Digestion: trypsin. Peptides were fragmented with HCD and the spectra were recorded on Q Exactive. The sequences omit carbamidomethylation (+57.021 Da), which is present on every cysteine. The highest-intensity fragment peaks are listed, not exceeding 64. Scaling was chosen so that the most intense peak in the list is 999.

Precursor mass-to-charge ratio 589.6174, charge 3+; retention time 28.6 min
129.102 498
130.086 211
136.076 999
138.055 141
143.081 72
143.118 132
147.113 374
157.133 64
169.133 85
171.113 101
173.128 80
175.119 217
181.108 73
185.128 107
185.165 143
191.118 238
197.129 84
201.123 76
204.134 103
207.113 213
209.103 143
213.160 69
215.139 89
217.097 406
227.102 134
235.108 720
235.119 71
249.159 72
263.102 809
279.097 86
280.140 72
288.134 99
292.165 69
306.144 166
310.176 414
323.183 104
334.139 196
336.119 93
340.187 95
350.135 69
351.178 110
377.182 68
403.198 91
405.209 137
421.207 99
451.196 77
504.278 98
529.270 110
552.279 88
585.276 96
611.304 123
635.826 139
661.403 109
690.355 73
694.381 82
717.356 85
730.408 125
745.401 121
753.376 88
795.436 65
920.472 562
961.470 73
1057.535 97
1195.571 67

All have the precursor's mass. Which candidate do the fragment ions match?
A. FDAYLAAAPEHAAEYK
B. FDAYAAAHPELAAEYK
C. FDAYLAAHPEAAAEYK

B: FDAYAAAHPELAAEYK.

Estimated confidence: 0.99
Identified fragments: y1-H2O at 129.10 | y1-NH3 at 130.09 | imm(Y) at 136.08 | AA internal at 143.08 | y1 at 147.11 | LA-CO internal at 157.13 | AH-CO internal at 181.11 | LA internal at 185.13 | AH internal at 209.10 | PE internal at 227.10 | a2 at 235.11 | HP internal at 235.12 | b2 at 263.10 | AAH internal at 280.14 | y2-H2O at 292.17 | a3 at 306.14 | y2 at 310.18 | b3 at 334.14 | PEL internal at 340.19 | DAY internal at 350.14 | AAAH internal at 351.18 | AYAA internal at 377.18 | y3-H2O at 421.21 | y9++ at 529.27 | PELAAE internal at 611.30 | y12++ at 635.83 | y6 at 694.38 | y13++ at 717.36 | y8 at 920.47 | y9 at 1057.54